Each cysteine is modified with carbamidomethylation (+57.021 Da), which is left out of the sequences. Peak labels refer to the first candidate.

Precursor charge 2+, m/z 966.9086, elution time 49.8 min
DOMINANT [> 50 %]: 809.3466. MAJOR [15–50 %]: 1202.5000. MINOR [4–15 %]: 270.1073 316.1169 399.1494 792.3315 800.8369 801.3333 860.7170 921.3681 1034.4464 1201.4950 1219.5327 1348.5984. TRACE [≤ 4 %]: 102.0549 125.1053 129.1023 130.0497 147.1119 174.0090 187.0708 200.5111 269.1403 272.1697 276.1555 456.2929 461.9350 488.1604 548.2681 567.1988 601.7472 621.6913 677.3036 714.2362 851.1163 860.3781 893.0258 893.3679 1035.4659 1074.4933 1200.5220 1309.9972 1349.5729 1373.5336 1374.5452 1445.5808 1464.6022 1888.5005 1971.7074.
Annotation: 147.1119 y1 +K, 276.1555 y2 +E, 548.2681 y5 +GSQ, 677.3036 y6 +E, 792.3315 y7 +D, 921.3681 y8 +E, 1034.4464 y9 +L, 1219.5327 y11 +GQ, 1348.5984 y12 +E, 809.3466 y15++ +PGD, 187.0708 b2 +EG, 316.1169 b3 +E, 129.1023 y1-H2O, 1202.5000 y11-NH3, 1445.5808 y13-H2O, 800.8369 y15-NH3++, 893.3679 y17-H2O++, 567.1988 b6-H2O, 102.0549 a1, 270.1073 int PGD, 399.1494 int EPGD, 801.3333 y15-NH3++ M+1
Best candidate: EGEPGDEGQLEDEGSQEK (confidence 90%)
Modified residues: none; Monoisotopic mass: 1931.7868 Da; Error: +8.2 ppm; Explained intensity: 74%; Backbone bonds with an ion: 11 of 17; Protein: Transcription elongation factor A protein-like 3 (TCEAL3, Q969E4); Organism: Homo sapiens; Measured neutral mass: 1931.803 Da

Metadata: Organism of origin: Homo sapiens. Ion dissociation was performed by HCD.